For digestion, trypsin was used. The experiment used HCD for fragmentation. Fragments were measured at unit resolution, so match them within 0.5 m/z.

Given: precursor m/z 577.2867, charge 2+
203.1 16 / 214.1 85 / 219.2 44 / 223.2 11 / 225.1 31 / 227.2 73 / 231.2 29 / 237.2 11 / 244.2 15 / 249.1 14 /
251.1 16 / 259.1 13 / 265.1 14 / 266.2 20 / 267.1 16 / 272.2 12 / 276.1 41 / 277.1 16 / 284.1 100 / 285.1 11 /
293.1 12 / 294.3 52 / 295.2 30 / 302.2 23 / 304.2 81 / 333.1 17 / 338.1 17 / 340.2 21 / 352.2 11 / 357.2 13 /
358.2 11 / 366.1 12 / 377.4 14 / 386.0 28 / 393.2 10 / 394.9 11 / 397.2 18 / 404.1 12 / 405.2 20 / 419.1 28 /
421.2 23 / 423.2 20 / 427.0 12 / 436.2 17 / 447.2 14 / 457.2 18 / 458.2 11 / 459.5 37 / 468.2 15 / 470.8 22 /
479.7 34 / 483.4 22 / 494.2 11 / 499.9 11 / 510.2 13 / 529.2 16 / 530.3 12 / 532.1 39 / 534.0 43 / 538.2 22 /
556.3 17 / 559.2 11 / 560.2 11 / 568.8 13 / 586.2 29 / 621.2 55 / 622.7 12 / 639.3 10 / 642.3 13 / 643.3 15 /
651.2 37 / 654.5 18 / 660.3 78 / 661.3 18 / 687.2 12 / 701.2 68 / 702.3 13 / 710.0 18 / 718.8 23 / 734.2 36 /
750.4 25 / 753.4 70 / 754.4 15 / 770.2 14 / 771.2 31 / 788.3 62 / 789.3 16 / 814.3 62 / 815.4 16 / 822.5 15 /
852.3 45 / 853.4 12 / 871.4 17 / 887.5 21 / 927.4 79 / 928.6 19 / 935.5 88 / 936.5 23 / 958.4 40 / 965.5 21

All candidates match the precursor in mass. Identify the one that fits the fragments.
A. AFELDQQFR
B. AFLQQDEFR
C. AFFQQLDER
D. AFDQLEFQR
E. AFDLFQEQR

(C)
Looking at matched b and y ions, we get 4 for A, 5 for B, 13 for C, 3 for D and 5 for E.

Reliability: almost certain, 99%
Peak assignments:
- 219.2: b2
- 304.2: y2
- 338.1: a3
- 366.1: b3
- 419.1: y3
- 494.2: b4
- 532.1: y4
- 660.3: y5
- 661.3: y5 iso1
- 788.3: y6
- 789.3: y6 iso1
- 935.5: y7
- 936.5: y7 iso1